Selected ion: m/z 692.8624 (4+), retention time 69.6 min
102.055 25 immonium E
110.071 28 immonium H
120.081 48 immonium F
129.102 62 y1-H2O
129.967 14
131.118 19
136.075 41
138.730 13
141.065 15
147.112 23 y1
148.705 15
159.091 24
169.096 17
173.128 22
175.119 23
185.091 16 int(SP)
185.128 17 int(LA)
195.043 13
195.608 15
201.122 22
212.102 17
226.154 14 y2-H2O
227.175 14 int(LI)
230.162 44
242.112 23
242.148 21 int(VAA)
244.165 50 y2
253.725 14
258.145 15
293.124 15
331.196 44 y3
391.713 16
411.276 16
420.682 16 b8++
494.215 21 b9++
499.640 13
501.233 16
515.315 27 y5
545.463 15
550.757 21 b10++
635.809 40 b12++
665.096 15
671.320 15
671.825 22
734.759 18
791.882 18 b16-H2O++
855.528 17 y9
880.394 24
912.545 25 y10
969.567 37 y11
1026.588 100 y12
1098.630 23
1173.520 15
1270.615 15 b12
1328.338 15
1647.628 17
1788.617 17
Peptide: RGEESSGHFLVAATGTAAGGGGGLILASPK
Assignment confidence: 0.90
PTMs: none | Formula: C119H194N36O40 | Calculated monoisotopic mass: 2767.4253 Da | Error: -1.7 ppm | Matched intensity: 52% | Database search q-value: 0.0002 | Stretches of unproven order: R1-H8, V11-A12, A13-A18, G22-I25, L26-A27

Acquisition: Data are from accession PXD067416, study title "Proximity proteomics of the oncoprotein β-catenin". The sample originates from Homo sapiens. Sample conditions: strain: HEK293T; material: cells, streptavidin pull-down of biotinylated proteins; treatment: biotin; dose: 500 µM biotin; time: 0.5 h biotin labelling; medium: DMEM with 10% fetal bovine serum. Proteolysis was carried out with trypsin. Instrument: LTQ Orbitrap Velos; fragmentation: HCD.